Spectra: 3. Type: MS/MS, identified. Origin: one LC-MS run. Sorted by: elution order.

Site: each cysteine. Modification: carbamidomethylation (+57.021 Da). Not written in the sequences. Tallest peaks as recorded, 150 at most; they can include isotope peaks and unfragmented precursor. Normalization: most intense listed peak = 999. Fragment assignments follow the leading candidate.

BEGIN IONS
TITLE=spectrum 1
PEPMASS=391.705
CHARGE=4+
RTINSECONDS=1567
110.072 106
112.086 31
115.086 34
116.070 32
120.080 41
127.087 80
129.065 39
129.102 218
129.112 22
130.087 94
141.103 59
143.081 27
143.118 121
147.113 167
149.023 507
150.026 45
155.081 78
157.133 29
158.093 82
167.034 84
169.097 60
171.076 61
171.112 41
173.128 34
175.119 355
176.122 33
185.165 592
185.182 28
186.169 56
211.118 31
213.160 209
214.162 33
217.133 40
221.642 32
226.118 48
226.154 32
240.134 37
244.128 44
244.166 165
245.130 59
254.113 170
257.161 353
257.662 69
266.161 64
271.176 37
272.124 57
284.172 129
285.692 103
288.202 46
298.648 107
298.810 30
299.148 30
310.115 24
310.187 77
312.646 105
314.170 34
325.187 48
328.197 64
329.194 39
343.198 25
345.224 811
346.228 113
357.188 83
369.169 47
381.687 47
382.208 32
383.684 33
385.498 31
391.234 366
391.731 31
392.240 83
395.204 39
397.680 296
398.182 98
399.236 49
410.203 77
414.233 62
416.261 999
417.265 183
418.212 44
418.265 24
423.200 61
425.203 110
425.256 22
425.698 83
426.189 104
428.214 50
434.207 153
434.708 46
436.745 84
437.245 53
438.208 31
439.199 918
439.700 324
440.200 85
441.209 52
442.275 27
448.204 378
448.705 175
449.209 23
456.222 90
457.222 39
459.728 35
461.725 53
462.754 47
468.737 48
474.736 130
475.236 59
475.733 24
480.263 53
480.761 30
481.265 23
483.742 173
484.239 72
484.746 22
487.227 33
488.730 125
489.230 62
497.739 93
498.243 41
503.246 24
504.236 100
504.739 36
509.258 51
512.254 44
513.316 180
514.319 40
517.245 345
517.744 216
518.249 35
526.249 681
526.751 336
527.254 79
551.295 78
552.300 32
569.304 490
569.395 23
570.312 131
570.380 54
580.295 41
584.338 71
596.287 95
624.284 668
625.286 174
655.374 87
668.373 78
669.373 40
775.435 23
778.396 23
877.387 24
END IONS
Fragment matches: y(1) = 175.119 | y(2) = 288.202 | y(3) = 345.224 | y(4) = 416.261 | y(5) = 513.316 | y(5)(2+) = 257.161 | b(5) = 487.227 | b(6) = 624.284 | b(6)(2+) = 312.646 | b(7)(2+) = 369.169 | b(8)(2+) = 397.680 | b(9)(2+) = 448.204 | b(10)(2+) = 497.739 | b(11)(2+) = 526.249 | y(1)-NH3 = 158.093 | y(2)-NH3 = 271.176 | y(3)-NH3 = 328.197 | y(4)-NH3 = 399.236 | b(9)-H2O = 877.387 | b(9)-H2O(2+) = 439.199 | b(10)-H2O(2+) = 488.730 | b(11)-H2O(2+) = 517.245 | a(6) = 596.287 | internal GP-CO = 127.087 | internal AG = 129.065 | internal PA-CO = 141.103 | internal P(ox)G-CO = 143.081 | internal GI-CO = 143.118 | internal GP = 155.081 | internal PA = 169.097 | internal P(ox)G = 171.076 | internal GI = 171.112 | internal GPA = 226.118 | internal P(ox)GT-H2O = 254.113 | internal P(ox)GT = 272.124 | internal VGPA = 325.187 | internal P(ox)GTVG = 428.214 | imm H = 110.072 | imm R-NH3 = 112.086 | imm R = 129.112 | y(1) iso1 = 176.122 | y(5)(2+) iso1 = 257.662 | y(3) iso1 = 346.228 | b(8)(2+) iso1 = 398.182 | y(4) iso1 = 417.265 | y(4) iso2 = 418.265 | b(9)-H2O(2+) iso1 = 439.700 | b(9)-H2O(2+) iso2 = 440.200 | b(9)(2+) iso1 = 448.705 | b(9)(2+) iso2 = 449.209 | b(10)-H2O(2+) iso1 = 489.230 | b(10)(2+) iso1 = 498.243 | y(5) iso1 = 514.319 | b(11)-H2O(2+) iso1 = 517.744 | b(11)-H2O(2+) iso2 = 518.249 | b(11)(2+) iso1 = 526.751 | b(11)(2+) iso2 = 527.254 | b(6) iso1 = 625.286
Peptide matches: {"DGRTGHP(ox)GTVGPAGIR": "good, 90%"}
Calculated monoisotopic mass: 1562.7914 Da
Backbone bonds with an ion: 11 of 15

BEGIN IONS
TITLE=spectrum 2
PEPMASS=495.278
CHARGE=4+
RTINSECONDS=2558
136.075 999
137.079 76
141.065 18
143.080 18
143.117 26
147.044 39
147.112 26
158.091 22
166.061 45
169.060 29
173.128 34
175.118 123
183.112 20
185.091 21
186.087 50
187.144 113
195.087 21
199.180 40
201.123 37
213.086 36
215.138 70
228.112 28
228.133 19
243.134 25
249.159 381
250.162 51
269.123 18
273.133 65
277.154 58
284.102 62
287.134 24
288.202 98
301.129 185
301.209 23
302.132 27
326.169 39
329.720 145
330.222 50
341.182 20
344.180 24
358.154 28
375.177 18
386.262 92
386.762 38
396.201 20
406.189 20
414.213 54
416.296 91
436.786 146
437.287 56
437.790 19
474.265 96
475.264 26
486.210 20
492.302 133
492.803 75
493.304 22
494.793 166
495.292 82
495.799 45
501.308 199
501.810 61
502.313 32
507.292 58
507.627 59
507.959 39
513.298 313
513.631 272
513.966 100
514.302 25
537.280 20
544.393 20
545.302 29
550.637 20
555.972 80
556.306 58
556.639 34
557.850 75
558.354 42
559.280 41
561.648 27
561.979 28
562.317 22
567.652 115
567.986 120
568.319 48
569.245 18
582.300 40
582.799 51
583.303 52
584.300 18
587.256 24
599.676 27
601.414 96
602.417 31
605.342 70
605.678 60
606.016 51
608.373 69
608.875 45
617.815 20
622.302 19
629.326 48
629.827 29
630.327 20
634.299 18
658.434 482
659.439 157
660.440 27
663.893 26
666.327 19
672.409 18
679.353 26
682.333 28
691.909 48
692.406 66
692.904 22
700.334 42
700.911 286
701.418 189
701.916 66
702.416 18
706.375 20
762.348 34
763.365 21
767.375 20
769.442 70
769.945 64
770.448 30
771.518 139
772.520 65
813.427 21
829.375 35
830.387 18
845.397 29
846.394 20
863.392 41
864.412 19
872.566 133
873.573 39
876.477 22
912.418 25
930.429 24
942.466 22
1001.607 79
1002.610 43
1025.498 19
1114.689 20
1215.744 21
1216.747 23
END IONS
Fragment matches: y(1) = 175.118 | y(2) = 288.202 | y(3) = 416.296 | y(4) = 544.393 | y(5) = 601.414 | y(5)(2+) = 301.209 | y(6) = 658.434 | y(6)(2+) = 329.720 | y(7) = 771.518 | y(7)(2+) = 386.262 | y(8) = 872.566 | y(8)(2+) = 436.786 | y(9) = 1001.607 | y(9)(2+) = 501.308 | y(10) = 1114.689 | y(10)(2+) = 557.850 | y(11) = 1215.744 | y(11)(2+) = 608.373 | y(12)(2+) = 672.409 | y(13)(2+) = 700.911 | y(14)(2+) = 769.442 | y(14)(3+) = 513.298 | y(15)(3+) = 567.652 | y(16)(3+) = 605.342 | b(2) = 277.154 | b(5) = 634.299 | b(6) = 762.348 | y(1)-NH3 = 158.091 | y(9)-H2O(2+) = 492.302 | y(12)-NH3(2+) = 663.893 | y(13)-H2O(2+) = 691.909 | y(13)-NH3(2+) = 692.406 | b(7)-H2O = 845.397 | a(2) = 249.159 | internal GQ = 186.087 | internal TL-CO = 187.144 | internal HG = 195.087 | internal TL = 215.138 | internal LGG = 228.133 | internal LE = 243.134 | internal GQT-H2O = 269.123 | internal YH-CO = 273.133 | internal GQT = 287.134 | internal YH = 301.129 | internal TLE-H2O = 326.169 | internal TLE = 344.180 | internal LYH = 414.213 | internal YHGQ = 486.210 | imm Y = 136.075 | imm Y iso1 = 137.079 | a(2) iso1 = 250.162 | internal YH iso1 = 302.132 | y(6)(2+) iso1 = 330.222 | y(7)(2+) iso1 = 386.762 | y(8)(2+) iso1 = 437.287 | y(8)(2+) iso2 = 437.790 | y(9)-H2O(2+) iso1 = 492.803 | y(9)-H2O(2+) iso2 = 493.304 | y(9)(2+) iso1 = 501.810 | y(9)(2+) iso2 = 502.313 | y(14)(3+) iso1 = 513.631 | y(14)(3+) iso2 = 513.966 | y(14)(3+) iso3 = 514.302 | y(10)(2+) iso1 = 558.354 | y(15)(3+) iso1 = 567.986 | y(15)(3+) iso2 = 568.319 | y(5) iso1 = 602.417 | y(16)(3+) iso1 = 605.678 | y(16)(3+) iso2 = 606.016 | y(11)(2+) iso1 = 608.875 | y(6) iso1 = 659.439 | y(6) iso2 = 660.440 | y(13)-NH3(2+) iso1 = 692.904 | y(13)(2+) iso1 = 701.418 | y(13)(2+) iso2 = 701.916 | y(13)(2+) iso3 = 702.416 | y(14)(2+) iso1 = 769.945 | y(14)(2+) iso2 = 770.448 | y(7) iso1 = 772.520 | b(7)-H2O iso1 = 846.394 | y(8) iso1 = 873.573 | y(9) iso1 = 1002.610 | y(11) iso1 = 1216.747
Peptide matches: {"YLYHGQTLETLGGKKLR via the M+1 peak": "firm, 99%"}
Calculated monoisotopic mass: 1976.0843 Da
Backbone bonds with an ion: 16 of 16

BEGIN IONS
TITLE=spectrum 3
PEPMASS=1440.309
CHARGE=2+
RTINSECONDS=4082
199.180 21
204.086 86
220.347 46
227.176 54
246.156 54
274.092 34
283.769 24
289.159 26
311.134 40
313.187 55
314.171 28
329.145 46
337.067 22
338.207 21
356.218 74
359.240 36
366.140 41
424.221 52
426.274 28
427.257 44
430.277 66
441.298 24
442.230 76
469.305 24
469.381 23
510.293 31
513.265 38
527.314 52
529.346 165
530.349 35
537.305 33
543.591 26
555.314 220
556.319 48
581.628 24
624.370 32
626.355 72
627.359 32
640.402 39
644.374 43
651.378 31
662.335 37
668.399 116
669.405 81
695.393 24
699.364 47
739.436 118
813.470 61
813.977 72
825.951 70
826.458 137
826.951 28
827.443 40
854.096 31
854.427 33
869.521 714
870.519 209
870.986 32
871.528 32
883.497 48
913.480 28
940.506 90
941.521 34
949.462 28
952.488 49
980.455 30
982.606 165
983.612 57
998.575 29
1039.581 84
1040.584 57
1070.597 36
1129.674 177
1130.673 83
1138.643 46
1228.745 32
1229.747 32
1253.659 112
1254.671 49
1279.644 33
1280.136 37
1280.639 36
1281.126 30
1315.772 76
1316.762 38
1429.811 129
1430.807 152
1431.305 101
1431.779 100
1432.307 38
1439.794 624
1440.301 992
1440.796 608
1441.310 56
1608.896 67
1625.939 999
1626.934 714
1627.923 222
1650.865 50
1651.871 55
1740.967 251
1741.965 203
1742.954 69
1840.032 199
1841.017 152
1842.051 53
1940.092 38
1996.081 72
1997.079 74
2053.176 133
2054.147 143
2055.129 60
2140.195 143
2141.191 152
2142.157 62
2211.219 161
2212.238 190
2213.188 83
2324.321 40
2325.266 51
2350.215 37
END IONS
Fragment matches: y(2) = 246.156 | y(3) = 359.240 | y(4) = 430.277 | y(5) = 529.346 | y(6) = 644.374 | y(8) = 869.521 | y(9) = 982.606 | y(10) = 1129.674 | y(11) = 1228.745 | y(12) = 1315.772 | y(13) = 1429.811 | y(15) = 1625.939 | y(15)(2+) = 813.470 | y(16) = 1740.967 | y(16)(2+) = 870.986 | y(17) = 1840.032 | y(19)(2+) = 998.575 | y(21) = 2140.195 | y(21)(2+) = 1070.597 | y(22) = 2211.219 | y(23) = 2324.321 | b(2) = 227.176 | b(3) = 356.218 | b(4) = 427.257 | b(5) = 555.314 | b(6) = 668.399 | b(7) = 739.436 | b(8) = 826.458 | b(9) = 883.497 | b(10) = 940.506 | b(11) = 1039.581 | b(12) = 1138.643 | b(17) = 1650.865 | y(6)-H2O = 626.355 | y(15)-NH3 = 1608.896 | b(3)-H2O = 338.207 | b(5)-H2O = 537.305 | b(6)-NH3 = 651.378 | b(15)-H2O = 1431.779 | a(2) = 199.180 | a(6) = 640.402 | prec-H2O(2+) = 1430.807 | internal EAQ-H2O = 311.134 | internal AQI = 313.187 | internal LEA = 314.171 | internal EAQ = 329.145 | internal LEAQ = 442.230 | internal PKDVAL = 624.370 | y(5) iso1 = 530.349 | b(5) iso1 = 556.319 | y(6)-H2O iso1 = 627.359 | b(6) iso1 = 669.405 | y(15)(2+) iso1 = 813.977 | y(8) iso1 = 870.519 | y(8) iso2 = 871.528 | y(9) iso1 = 983.612 | b(11) iso1 = 1040.584 | y(10) iso1 = 1130.673 | y(11) iso1 = 1229.747 | prec-H2O(2+) iso1 = 1431.305 | y(15) iso1 = 1626.934 | b(17) iso1 = 1651.871 | y(16) iso1 = 1741.965 | y(16) iso2 = 1742.954 | y(21) iso1 = 2141.191 | y(22) iso1 = 2212.238
Peptide matches: {"LLEAQIASGGVVDPVNSVFLPKDVALAR via the M+1 peak": "firm, 99%"}
Calculated monoisotopic mass: 2877.5964 Da
Backbone bonds with an ion: 23 of 27

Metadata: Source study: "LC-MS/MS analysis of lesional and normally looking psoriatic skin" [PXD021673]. Taxon: Homo sapiens. Recorded for this sample: material: healthy skin; clinical group: healthy volunteer. Proteins were proteolysed with trypsin. Instrument: Q Exactive; fragmentation: HCD.